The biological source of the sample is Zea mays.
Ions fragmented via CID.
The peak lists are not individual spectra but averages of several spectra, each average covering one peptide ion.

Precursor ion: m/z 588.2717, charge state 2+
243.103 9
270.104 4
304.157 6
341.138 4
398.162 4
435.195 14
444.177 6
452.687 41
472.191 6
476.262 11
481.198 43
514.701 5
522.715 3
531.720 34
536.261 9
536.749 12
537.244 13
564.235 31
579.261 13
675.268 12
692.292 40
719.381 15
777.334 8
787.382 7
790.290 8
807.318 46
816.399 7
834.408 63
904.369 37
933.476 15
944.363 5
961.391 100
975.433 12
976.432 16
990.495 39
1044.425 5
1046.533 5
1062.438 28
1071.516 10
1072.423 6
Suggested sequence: LTGPDQEMER, 0.99
Modifications: none | Calculated monoisotopic mass: 1174.5288 Da | Stretches of unproven order: E9-R10
Peak assignments: 304.16: y2 +ER | 435.20: y3 +M | 564.24: y4 +E | 692.29: y5 +Q | 807.32: y6 +D | 904.37: y7 +P | 452.69: y7^2 | 961.39: y8 +G | 481.20: y8^2 | 1062.44: y9 +T | 531.72: y9^2 | 675.27: y5-NH3 | 790.29: y6-NH3 | 444.18: y7-NH3^2 | 944.36: y8-NH3 | 472.19: y8-H2O^2 | 1044.43: y9-H2O | 522.72: y9-H2O^2 | 579.26: prec-H2O^2 | 270.10: int(GPD) | 341.14: int(PDQ) | 398.16: int(GPDQ)